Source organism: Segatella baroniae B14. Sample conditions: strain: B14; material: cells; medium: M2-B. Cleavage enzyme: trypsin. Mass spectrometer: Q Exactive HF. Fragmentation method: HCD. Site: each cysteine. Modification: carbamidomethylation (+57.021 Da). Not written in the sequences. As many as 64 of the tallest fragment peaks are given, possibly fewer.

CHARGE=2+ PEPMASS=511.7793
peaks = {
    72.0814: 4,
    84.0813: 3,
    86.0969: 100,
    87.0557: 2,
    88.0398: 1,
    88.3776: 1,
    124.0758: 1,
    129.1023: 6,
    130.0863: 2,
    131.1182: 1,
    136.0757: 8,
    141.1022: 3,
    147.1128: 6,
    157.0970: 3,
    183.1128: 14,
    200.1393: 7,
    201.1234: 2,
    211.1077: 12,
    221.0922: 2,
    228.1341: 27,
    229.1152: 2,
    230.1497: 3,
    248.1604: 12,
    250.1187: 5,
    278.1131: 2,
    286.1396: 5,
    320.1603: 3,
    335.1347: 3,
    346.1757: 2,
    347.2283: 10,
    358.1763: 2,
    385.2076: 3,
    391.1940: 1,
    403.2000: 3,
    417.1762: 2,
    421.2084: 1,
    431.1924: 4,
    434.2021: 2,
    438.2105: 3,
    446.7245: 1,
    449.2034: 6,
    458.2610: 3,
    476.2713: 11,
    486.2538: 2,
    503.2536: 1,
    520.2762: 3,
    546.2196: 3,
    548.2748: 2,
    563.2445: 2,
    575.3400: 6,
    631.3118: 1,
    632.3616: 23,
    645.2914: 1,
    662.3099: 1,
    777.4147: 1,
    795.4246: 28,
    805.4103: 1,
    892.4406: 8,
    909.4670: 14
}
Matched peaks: 147.1128: y(1) +K, 248.1604: y(2) +T, 347.2283: y(3) +V, 476.2713: y(4) +E, 575.3400: y(5) +V, 632.3616: y(6) +G, 795.4246: y(7) +Y, 909.4670: y(8) +N, 228.1341: b(2) +IN, 391.1940: b(3) +Y, 129.1023: y(1)-H2O, 130.0863: y(1)-NH3, 230.1497: y(2)-H2O, 458.2610: y(4)-H2O, 777.4147: y(7)-H2O, 892.4406: y(8)-NH3, 446.7245: y(8)-NH3(2+), 211.1077: b(2)-NH3, 431.1924: b(4)-NH3, 200.1393: a(2), 157.0970: internal GV, 183.1128: internal VT-H2O, 201.1234: internal VT, 221.0922: internal YG, 250.1187: internal NY-CO, 278.1131: internal NY, 286.1396: internal GVE, 320.1603: internal YGV, 335.1347: internal NYG, 385.2076: internal GVEV, 434.2021: internal NYGV, 449.2034: internal YGVE, 72.0814: imm. V, 84.0813: imm. K-NH3, 86.0969: imm. L/I, 87.0557: imm. N, 136.0757: imm. Y
Top candidate: INYGVEVTK 99%
PTMs: none
Theoretical neutral mass: 1021.5444 Da
Precursor mass error: -0.4 ppm
Intensity explained: 89%
Bonds covered: 8 of 8
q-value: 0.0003
Order taken from the database: none